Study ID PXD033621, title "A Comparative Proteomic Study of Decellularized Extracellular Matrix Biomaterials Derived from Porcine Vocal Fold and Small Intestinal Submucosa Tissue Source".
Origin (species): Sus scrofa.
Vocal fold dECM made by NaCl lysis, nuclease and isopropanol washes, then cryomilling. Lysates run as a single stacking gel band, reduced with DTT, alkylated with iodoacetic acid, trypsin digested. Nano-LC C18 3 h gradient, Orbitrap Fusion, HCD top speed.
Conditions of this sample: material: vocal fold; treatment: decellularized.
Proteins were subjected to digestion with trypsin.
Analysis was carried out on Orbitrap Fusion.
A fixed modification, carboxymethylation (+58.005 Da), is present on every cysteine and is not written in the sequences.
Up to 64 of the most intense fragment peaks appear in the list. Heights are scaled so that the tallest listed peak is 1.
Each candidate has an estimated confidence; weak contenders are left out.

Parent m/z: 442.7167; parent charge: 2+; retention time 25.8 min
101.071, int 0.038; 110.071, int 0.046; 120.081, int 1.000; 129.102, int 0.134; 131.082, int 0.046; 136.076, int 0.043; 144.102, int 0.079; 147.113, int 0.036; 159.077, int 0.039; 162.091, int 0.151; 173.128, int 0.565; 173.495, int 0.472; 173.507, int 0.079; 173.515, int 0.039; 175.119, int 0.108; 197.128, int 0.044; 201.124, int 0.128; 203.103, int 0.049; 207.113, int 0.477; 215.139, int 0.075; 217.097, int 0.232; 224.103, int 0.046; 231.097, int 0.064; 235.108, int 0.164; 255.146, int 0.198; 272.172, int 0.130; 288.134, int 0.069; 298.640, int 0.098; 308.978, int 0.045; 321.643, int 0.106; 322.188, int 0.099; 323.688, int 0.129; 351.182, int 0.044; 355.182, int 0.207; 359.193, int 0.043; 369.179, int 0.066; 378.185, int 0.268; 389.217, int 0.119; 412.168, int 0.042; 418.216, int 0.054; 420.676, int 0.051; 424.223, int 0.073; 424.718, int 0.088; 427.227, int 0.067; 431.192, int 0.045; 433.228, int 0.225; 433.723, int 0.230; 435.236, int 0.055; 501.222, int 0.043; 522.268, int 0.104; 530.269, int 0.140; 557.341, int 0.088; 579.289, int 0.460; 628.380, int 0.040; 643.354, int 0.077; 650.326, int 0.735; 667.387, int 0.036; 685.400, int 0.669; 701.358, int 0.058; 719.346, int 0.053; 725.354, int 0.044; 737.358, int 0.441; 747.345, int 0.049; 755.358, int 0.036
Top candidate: FSAGSYPR [secure]
Calculated mass: 883.4188 Da | Error: +0.0 ppm | Matched intensity: 45% | Bonds covered: 7 of 7
Identified fragments:
* 120.081 = immonium F
* 131.082 = SA-CO internal
* 136.076 = immonium Y
* 159.077 = SA internal
* 175.119 = y1+
* 207.113 = a2+
* 217.097 = b2-H2O+
* 235.108 = b2+
* 255.146 = y2-NH3+
* 272.172 = y2+
* 288.134 = b3-H2O+
* 369.179 = y7++
* 435.236 = y3+
* 522.268 = y4+
* 579.289 = y5+
* 650.326 = y6+
* 719.346 = y7-H2O+
* 737.358 = y7+